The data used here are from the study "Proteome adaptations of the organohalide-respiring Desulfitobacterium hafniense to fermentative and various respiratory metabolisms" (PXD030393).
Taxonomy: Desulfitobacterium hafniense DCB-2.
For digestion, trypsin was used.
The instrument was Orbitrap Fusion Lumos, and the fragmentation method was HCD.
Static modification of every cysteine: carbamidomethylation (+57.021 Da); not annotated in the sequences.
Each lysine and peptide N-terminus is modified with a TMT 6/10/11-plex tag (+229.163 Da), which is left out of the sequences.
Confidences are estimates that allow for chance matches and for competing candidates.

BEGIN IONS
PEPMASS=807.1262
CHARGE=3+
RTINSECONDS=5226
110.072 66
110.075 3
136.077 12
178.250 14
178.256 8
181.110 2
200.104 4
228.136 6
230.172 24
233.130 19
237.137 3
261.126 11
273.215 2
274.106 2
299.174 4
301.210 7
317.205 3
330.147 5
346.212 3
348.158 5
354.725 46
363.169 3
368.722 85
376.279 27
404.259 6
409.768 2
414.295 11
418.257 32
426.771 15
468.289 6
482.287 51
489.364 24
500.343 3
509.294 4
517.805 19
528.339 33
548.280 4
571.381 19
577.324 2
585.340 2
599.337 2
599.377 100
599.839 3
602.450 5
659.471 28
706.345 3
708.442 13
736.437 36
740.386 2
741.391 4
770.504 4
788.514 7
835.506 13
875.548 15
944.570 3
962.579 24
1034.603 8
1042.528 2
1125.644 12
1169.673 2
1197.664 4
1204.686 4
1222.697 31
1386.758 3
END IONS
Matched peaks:
599.377  b4
368.722  b5(2+)
110.072  imm. H
482.287  b7(2+)
736.437  b5
528.339  b3
418.257  b6(2+)
1222.697  y9
659.471  y4
376.279  y1
962.579  y7
230.172  tag ion
489.364  y2
517.805  b8(2+)
233.130  int YP-CO
571.381  a4
875.548  y6
708.442  a5
835.506  b6
136.077  imm. Y
1125.644  y8
261.126  int YP
414.295  b2
1034.603  b8
788.514  y5
301.210  b1
228.136  int IN
602.450  y3
348.158  int PYS
330.147  int PYS-H2O
770.504  y5-H2O
509.294  b8-NH3(2+)
1197.664  b9
299.174  int INA
1204.686  y9-H2O
200.104  int QA
363.169  int QAY
500.343  a3
944.570  y7-H2O
599.839  b9(2+) M+1
237.137  int HV
274.106  int SEG
599.337  b9(2+)
1169.673  a9
273.215  a1
Likeliest peptide: AINAHVQAYPYSSEGLLK - 0.99
Mods: only the fixed ones
Calculated monoisotopic mass: 2418.3313 Da
Mass error: +10.5 ppm
Intensity explained: 86%
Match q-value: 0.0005
From protein: Cysteine--tRNA ligase (cysS, B8G1U2)
Observed mass: 2418.357 Da
Order taken from the database: none